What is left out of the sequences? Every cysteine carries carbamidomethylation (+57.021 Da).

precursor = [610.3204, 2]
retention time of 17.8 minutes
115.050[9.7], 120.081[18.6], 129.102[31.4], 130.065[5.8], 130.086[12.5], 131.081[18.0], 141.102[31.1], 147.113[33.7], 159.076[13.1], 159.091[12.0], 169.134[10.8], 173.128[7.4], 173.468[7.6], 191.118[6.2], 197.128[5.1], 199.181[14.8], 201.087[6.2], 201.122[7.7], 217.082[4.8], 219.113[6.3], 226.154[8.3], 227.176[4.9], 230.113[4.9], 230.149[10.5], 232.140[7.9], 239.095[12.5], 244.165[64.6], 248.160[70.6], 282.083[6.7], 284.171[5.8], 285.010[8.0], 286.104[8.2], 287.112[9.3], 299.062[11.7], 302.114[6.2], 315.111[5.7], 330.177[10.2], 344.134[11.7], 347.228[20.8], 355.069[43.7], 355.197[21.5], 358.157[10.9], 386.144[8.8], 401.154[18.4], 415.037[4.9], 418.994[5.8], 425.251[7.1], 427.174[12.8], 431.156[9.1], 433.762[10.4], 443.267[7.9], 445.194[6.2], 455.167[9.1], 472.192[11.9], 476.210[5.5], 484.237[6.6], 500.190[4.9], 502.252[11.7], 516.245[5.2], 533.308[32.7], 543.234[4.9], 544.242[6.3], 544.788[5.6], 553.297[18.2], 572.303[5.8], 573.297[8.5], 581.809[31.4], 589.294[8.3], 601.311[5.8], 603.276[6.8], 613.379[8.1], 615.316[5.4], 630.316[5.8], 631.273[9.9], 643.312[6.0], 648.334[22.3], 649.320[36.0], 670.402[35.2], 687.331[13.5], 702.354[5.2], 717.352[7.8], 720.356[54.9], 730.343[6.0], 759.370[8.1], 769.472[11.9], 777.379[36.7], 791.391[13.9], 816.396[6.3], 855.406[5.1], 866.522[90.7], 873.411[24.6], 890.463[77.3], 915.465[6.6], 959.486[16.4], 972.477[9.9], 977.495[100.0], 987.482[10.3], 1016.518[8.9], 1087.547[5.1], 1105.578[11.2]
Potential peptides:
#1 K(gg)SLEDWVTK: 0.99
Mods: a diglycine remnant of ubiquitin on K1
Molecular formula: C54H86N14O18
Calculated mass: 1218.6245 Da
Observed mass: 1218.626 Da
Peak assignments: 129.10 is y(1)-H2O | 130.09 is y(1)-NH3 | 147.11 is y(1) | 159.09 is imm(W) | 230.15 is y(2)-H2O | 248.16 is y(2) | 330.18 is b(2) | 347.23 is y(3) | 425.25 is b(3)-H2O | 431.16 is internal-EDW | 445.19 is internal-SLED | 533.31 is y(4) | 544.24 is internal-LEDW | 572.30 is b(4) | 601.31 is precursor-H2O++ | 648.33 is y(5) | 687.33 is b(5) | 759.37 is y(6)-H2O | 777.38 is y(6) | 855.41 is b(6)-H2O | 873.41 is b(6) | 890.46 is y(7) | 959.49 is y(8)-H2O | 972.48 is b(7) | 977.50 is y(8)

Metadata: Species sampled: Mus musculus. Experimental condition: material: liver tissue; health: hepatocellular carcinoma. The protease here was trypsin. Tandem mass spectra were obtained on Orbitrap Fusion by means of HCD fragmentation.